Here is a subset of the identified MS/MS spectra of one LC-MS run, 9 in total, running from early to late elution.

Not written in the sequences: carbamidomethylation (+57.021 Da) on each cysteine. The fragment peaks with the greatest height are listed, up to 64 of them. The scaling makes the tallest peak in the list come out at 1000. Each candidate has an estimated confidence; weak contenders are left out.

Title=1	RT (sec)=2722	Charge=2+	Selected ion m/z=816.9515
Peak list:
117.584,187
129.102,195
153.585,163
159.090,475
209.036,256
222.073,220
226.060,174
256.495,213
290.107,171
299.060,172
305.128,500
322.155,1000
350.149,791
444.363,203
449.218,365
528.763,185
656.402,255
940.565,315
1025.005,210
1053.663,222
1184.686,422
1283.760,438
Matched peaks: 656.40 = y6, 940.57 = y8 +QR, 1184.69 = y10 +MI, 1283.76 = y11 +V, 350.15 = b2 +WY, 449.22 = b3 +V, 129.10 = y1-H2O, 322.16 = a2, 159.09 = Imm-W
Sequence: WYVMIQRPLGNKK
Match confidence: 90%
Calculated mass: 1631.8970 Da
Precursor error: -5.2 ppm
Backbone bonds with an ion: 4 of 12

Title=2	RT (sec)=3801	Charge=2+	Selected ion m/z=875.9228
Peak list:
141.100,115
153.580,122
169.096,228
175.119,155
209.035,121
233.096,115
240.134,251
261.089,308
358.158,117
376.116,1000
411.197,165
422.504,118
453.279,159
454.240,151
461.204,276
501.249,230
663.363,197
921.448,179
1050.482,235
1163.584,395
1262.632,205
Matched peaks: 663.36 = y7, 921.45 = y9 +EE, 1050.48 = y10 +E, 1163.58 = y11 +I, 1262.63 = y12 +V, 261.09 = b2 +ME, 376.12 = b3 +D, 233.10 = a2, 358.16 = int EDL
Sequence: MEDLVIEEEGTSSALK
Match confidence: 90%
Calculated mass: 1749.8342 Da
Precursor error: -1.8 ppm
Backbone bonds with an ion: 7 of 15

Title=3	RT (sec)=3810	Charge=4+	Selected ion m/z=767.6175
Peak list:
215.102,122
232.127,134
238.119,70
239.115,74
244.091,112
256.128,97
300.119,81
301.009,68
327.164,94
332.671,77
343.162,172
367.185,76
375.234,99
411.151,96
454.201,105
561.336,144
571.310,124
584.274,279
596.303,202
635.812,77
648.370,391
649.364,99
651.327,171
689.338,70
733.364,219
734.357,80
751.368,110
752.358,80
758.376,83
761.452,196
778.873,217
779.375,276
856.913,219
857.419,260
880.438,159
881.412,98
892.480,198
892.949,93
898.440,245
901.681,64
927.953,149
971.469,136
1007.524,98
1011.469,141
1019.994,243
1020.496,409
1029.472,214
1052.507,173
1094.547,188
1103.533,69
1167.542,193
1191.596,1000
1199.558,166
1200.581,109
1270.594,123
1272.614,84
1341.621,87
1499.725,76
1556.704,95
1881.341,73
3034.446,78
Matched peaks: 571.31 = y4, 1052.51 = y9, 1199.56 = y10 +F, 1270.59 = y11 +A, 635.81 = y11++, 1499.73 = y14 +SAA, 778.87 = y15++ +G, 856.91 = y17++ +GV, 927.95 = y19++ +AA, 971.47 = y20++ +S, 1019.99 = y21++ +P, 239.12 = b2 +TH, 454.20 = b4 +TN, 332.67 = b6++ +PL, 751.37 = b7 +S, 898.44 = b8 +F, 1029.47 = b9 +M, 733.36 = b7-H2O, 734.36 = b7-NH3, 367.19 = b7-H2O++, 880.44 = b8-H2O, 881.41 = b8-NH3, 1011.47 = b9-H2O, 238.12 = int PSA-H2O, 256.13 = int PSA, 327.16 = int PSAA, 779.38 = y15++ M+1, 857.42 = y17++ M+1, 1020.50 = y21++ M+1
Sequence: THTNPLSFMPSAAGVGSAAAFGHSAEHMKR
Match confidence: 99%
Calculated mass: 3066.4552 Da
Precursor error: -4.7 ppm
Backbone bonds with an ion: 15 of 29
Likely interfering peptide: VDQPSDMLSSVTVR, charge 2, m/z 767.38; its peaks: 215.10 = b2, 343.16 = b3, 375.23 = y3, 561.34 = y5, 648.37 = y6, 761.45 = y7, 1094.55 = y10, 1191.60 = y11

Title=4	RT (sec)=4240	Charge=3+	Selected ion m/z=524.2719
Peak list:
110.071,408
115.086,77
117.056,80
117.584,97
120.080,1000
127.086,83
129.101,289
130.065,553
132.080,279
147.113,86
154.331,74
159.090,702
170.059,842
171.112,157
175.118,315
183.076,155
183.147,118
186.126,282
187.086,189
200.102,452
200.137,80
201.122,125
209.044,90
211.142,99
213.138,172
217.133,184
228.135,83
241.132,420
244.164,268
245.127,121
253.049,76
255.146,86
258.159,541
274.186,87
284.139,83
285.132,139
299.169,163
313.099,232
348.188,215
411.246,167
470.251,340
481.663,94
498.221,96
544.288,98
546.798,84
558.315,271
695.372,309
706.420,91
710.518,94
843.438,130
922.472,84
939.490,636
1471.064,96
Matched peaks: 175.12 = y1 +R, 274.19 = y2 +V, 411.25 = y3 +H, 558.32 = y4 +F, 695.37 = y5 +H, 348.19 = y5++, 939.49 = y7 +PF, 470.25 = y7++, 922.47 = y7-NH3, 258.16 = a2, 171.11 = int VA, 200.10 = int AQ, 217.13 = int FP-CO, 245.13 = int FP, 285.13 = int FH, 299.17 = int VAQ, 110.07 = Imm-H, 120.08 = Imm-F, 159.09 = Imm-W
Sequence: WVAQFPFHFHVR
Match confidence: 99%
Calculated mass: 1569.7993 Da
Precursor error: -3.5 ppm
Backbone bonds with an ion: 6 of 11

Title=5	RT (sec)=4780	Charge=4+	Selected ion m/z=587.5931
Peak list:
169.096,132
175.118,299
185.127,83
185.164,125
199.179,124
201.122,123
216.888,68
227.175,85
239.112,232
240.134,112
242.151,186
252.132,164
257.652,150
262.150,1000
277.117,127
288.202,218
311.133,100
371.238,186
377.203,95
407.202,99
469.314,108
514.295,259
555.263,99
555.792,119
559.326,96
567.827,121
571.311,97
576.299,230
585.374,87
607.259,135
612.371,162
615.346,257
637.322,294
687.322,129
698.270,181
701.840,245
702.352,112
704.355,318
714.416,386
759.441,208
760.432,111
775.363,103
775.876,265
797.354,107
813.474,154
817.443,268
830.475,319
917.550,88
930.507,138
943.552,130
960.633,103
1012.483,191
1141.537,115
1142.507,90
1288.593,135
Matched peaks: 175.12 = y1 +R, 288.20 = y2 +I, 514.30 = y4 +PE, 257.65 = y4++, 615.35 = y5 +T, 714.42 = y6 +V, 813.47 = y7 +V, 242.15 = b4++, 917.55 = b18++, 240.13 = b2-H2O, 567.83 = b11-H2O++, 759.44 = b15-NH3++
Sequence: EKKPLSALVADLPATVVTPEIR
Match confidence: 90%
Calculated mass: 2346.3522 Da
Precursor error: -3.8 ppm
Backbone bonds with an ion: 7 of 21
Likely interfering peptide: KQELIFAILQAQTEK, charge 3, m/z 587.33; its peaks: 377.20 = y3, 576.30 = y5, 612.37 = b5, 704.36 = y6, 817.44 = y7, 830.48 = b7, 943.55 = b8

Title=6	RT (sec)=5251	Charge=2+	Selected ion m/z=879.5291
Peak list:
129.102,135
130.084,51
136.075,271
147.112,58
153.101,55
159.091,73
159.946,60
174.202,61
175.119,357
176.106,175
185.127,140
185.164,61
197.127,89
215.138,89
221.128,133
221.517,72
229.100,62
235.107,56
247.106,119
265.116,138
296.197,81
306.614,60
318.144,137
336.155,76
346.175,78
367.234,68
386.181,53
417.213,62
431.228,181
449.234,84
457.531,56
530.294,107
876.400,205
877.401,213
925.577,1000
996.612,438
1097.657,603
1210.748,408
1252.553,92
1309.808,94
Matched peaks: 175.12 = y1 +R, 925.58 = y9, 996.61 = y10 +A, 1097.66 = y11 +T, 1210.75 = y12 +L, 1309.81 = y13 +V, 185.13 = b2 +LA, 449.23 = b4 +YT, 431.23 = b4-H2O, 530.29 = b5-H2O, 197.13 = int PV, 215.14 = int LT, 235.11 = int AY, 247.11 = int YT-H2O, 265.12 = int YT, 318.14 = int AYT-H2O, 336.16 = int AYT, 136.08 = Imm-Y
Sequence: LAYTVLTAPVSGVVLVR
Match confidence: 90%
Calculated mass: 1757.0451 Da
Precursor error: -0.8 ppm
Backbone bonds with an ion: 7 of 16

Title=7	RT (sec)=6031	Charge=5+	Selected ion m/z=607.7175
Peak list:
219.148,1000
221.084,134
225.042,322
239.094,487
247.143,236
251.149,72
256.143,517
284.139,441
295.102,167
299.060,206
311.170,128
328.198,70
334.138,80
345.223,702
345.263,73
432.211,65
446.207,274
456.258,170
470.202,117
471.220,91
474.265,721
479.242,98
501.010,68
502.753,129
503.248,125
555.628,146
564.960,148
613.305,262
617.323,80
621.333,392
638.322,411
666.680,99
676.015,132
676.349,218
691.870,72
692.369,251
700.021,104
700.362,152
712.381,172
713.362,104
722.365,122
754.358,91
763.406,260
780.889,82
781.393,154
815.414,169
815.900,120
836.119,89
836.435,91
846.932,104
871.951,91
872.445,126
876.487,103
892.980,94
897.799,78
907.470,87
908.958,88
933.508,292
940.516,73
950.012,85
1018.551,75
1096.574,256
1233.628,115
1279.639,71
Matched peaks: 345.22 = y3 +GIR, 474.27 = y4 +E, 621.33 = y5 +F, 311.17 = y5++, 692.37 = y6 +A, 763.41 = y7 +A, 876.49 = y8 +L, 933.51 = y9 +G, 1096.57 = y10 +Y, 1233.63 = y11 +H, 617.32 = y11++, 836.44 = y15++, 892.98 = y16++ +L, 897.80 = y24+++, 247.14 = b2 +FV, 328.20 = y3-NH3, 456.26 = y4-H2O, 940.52 = y17-H2O++, 219.15 = a2, 251.15 = int HI, 256.14 = int PW-CO, 284.14 = int PW, 334.14 = int FEG, 470.20 = int PWAD
Sequence: FVPWADANVHILTHSLHYGLAAFEGIR
Match confidence: 99%
Calculated mass: 3033.5613 Da
Precursor error: -3.4 ppm
Backbone bonds with an ion: 13 of 26

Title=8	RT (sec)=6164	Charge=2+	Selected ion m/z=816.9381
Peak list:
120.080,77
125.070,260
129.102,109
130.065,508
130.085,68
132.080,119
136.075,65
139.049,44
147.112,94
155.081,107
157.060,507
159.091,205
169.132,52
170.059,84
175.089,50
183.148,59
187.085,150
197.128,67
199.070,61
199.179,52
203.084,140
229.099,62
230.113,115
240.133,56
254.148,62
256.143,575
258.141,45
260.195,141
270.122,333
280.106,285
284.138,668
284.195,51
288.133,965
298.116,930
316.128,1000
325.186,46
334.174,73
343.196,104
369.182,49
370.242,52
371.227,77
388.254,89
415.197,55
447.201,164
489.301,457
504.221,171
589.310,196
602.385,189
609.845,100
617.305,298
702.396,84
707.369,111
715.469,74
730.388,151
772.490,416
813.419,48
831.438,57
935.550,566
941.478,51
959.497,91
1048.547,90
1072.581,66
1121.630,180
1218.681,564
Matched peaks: 147.11 = y1 +K, 260.20 = y2 +L, 388.25 = y3 +Q, 489.30 = y4 +T, 602.39 = y5 +I, 715.47 = y6 +L, 772.49 = y7 +G, 935.55 = y8 +Y, 1121.63 = y9 +W, 1218.68 = y10 +P, 609.85 = y10++, 316.13 = b2 +EW, 415.20 = b3 +V, 129.10 = y1-H2O, 130.09 = y1-NH3, 370.24 = y3-H2O, 371.23 = y3-NH3, 298.12 = b2-H2O, 288.13 = a2, 169.13 = int VP-CO, 197.13 = int VP, 230.11 = int TQ, 256.14 = int PW-CO, 284.14 = int PW, 284.20 = int GLI, 325.19 = int ITQ-H2O, 334.17 = int YGL, 343.20 = int ITQ, 447.20 = int PWY, 504.22 = int PWYG, 617.31 = int PWYGL, 730.39 = int PWYGLI, 136.08 = Imm-Y, 159.09 = Imm-W
Sequence: EWVPWYGLITQLK
Match confidence: 99%
Calculated mass: 1631.8712 Da
Precursor error: -5.8 ppm
Backbone bonds with an ion: 11 of 12

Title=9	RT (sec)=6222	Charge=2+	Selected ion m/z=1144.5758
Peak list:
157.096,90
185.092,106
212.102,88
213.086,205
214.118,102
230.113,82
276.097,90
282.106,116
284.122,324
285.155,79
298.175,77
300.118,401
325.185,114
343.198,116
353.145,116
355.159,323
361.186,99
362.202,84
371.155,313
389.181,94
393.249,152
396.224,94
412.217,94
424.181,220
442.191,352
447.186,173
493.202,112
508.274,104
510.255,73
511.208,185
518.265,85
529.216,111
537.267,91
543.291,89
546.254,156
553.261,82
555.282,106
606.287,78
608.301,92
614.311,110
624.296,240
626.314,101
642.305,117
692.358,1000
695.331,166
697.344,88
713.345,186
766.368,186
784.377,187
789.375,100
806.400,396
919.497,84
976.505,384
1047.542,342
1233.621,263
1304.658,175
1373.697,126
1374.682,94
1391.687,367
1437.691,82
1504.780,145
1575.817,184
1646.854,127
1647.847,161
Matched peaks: 393.25 = y3 +FVK, 508.27 = y4 +D, 692.36 = y6 +PS, 806.40 = y7 +N, 976.51 = y9 +GL, 1047.54 = y10 +A, 1233.62 = y11 +W, 1304.66 = y12 +A, 1391.69 = y13 +S, 1504.78 = y14 +L, 1575.82 = y15 +A, 1646.85 = y16 +A, 185.09 = b2 +SP, 300.12 = b3 +D, 371.16 = b4 +A, 442.19 = b5 +A, 529.22 = b6 +S, 642.31 = b7 +L, 713.35 = b8 +A, 784.38 = b9 +A, 789.38 = y7-NH3, 282.11 = b3-H2O, 353.15 = b4-H2O, 424.18 = b5-H2O, 511.21 = b6-H2O, 624.30 = b7-H2O, 695.33 = b8-H2O, 766.37 = b9-H2O, 157.10 = a2, 614.31 = a7, 212.10 = int NP, 213.09 = int PD, 230.11 = int AAS, 284.12 = int PDA, 285.16 = int GLN, 325.19 = int LNP, 343.20 = int AASL, 355.16 = int PDAA, 412.22 = int LNPS, 447.19 = int PSDF, 546.25 = int PSDFV, 1647.85 = y16 M+1
Sequence: SPDAASLAALSAWAGLNPSDFVK
Match confidence: 99%
Calculated mass: 2287.1485 Da
Precursor error: -5.0 ppm
Backbone bonds with an ion: 17 of 22

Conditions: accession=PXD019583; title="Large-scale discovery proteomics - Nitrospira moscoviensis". Material from Nitrospira moscoviensis was analysed. The sample: run type: fraction series; strain: M-1; genome: NZ_CP011801.1; material: cells; medium: NOB mineral salts medium with nitrite; setting: membrane bioreactor, steady state; extract: soluble protein fraction, high pH reversed-phase fractionated; fraction: high pH fraction 8. The peptides come from proteins digested with trypsin. MS instrument: Q Exactive.